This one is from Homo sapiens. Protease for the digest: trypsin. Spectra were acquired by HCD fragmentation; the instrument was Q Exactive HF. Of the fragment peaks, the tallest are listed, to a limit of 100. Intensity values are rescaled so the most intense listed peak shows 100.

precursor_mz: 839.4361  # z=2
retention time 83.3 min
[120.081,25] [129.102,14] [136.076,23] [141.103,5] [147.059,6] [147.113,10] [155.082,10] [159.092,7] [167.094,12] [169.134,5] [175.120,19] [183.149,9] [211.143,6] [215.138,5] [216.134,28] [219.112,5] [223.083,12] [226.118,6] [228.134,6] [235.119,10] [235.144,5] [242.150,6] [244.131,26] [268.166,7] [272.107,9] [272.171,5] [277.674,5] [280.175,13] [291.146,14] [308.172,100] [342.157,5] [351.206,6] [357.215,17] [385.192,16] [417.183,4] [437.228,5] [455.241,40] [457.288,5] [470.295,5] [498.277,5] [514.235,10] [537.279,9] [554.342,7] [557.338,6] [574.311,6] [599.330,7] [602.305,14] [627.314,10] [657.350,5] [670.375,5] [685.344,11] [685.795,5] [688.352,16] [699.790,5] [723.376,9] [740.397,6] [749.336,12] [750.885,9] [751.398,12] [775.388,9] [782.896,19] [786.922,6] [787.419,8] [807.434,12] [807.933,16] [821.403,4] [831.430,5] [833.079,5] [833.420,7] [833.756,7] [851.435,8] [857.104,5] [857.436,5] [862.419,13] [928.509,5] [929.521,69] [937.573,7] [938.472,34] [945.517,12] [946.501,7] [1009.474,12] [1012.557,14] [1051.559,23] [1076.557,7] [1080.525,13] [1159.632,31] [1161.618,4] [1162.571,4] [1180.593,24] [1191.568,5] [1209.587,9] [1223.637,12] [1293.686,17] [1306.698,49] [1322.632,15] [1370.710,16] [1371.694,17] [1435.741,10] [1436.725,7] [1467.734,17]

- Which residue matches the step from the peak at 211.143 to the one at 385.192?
  A residue mass of 174.046, that of cysteine (C) with propionamide, matches the observed gap of 174.049.

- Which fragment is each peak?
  {"175.120": "y1 +R", "537.279": "y5", "723.376": "y7 +SV", "851.435": "y8 +Q", "938.472": "y9 +S", "1051.559": "y10 +I", "1180.593": "y11 +E", "1293.686": "y12 +L", "1467.734": "y13 +C(pam)", "782.896": "y14^2 +P", "211.143": "b2 +LP", "385.192": "b3 +C(pam)", "498.277": "b4 +L", "627.314": "b5 +E", "740.397": "b6 +I", "833.420": "y8-18", "1162.571": "y11-18", "183.149": "a2", "417.183": "internal C(pam)LE", "514.235": "internal PC(pam)LE", "120.081": "immonium F"}

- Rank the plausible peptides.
  LPC(pam)LEISQSVTGFGR
Certainty: fairly high, 90%
Close rivals: none in contention

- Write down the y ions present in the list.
  y1, y5, y7, y8, y9, y10, y11, y12, y13 and y14.

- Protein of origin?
  DNA polymerase delta catalytic subunit (POLD1, P28340), residues 711 to 725.

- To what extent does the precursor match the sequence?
  The theoretical value, m/z 839.4351, yields a relative error of +1.2 ppm.